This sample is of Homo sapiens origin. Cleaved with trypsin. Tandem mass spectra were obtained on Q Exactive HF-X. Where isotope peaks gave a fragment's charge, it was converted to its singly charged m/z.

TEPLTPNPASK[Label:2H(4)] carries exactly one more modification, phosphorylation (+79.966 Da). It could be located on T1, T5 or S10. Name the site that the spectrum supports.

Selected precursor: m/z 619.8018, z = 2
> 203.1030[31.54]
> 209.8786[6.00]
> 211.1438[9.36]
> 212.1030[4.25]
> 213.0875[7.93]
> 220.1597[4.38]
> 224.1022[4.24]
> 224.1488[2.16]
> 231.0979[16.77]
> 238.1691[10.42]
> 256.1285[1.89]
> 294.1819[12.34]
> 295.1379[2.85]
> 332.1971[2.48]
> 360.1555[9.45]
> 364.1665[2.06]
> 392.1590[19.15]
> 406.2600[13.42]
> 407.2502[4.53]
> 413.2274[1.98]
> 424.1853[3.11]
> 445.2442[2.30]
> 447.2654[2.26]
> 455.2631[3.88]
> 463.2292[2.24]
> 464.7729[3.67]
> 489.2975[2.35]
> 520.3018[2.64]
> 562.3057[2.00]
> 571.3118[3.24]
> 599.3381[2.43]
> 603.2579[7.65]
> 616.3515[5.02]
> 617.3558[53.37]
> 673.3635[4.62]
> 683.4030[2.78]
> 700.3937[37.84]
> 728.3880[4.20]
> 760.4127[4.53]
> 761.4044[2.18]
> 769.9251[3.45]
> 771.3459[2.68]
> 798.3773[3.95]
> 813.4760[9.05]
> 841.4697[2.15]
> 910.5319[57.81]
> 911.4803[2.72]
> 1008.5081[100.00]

Judged by b2 at 231.0979, y7 at 798.3773 and y9 at 1008.5081, the fit is to T5 and not to T1. A fit to y2 at 238.1691, y4 at 406.2600 and y6 at 617.3558 is obtained with T5 and not with S10. T5 is the modified position, so the peptide reads TEPLT[Phospho]PNPASK[Label:2H(4)].

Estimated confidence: 0.99
Ion assignments: 238.17: y2, 406.26: y4, 520.30: y5, 617.36: y6, 798.38: y7, 1008.51: y9, 231.10: b2, 220.16: y2-H2O, 700.39: y7-H3PO4, 813.48: y8-H3PO4, 910.53: y9-H3PO4, 213.09: b2-H2O, 203.10: a2, 211.14: internal-PL, 212.10: internal-PN, 256.13: internal-PAS, 392.16: internal-PLT[Phospho], 603.26: internal-PLT[Phospho]PN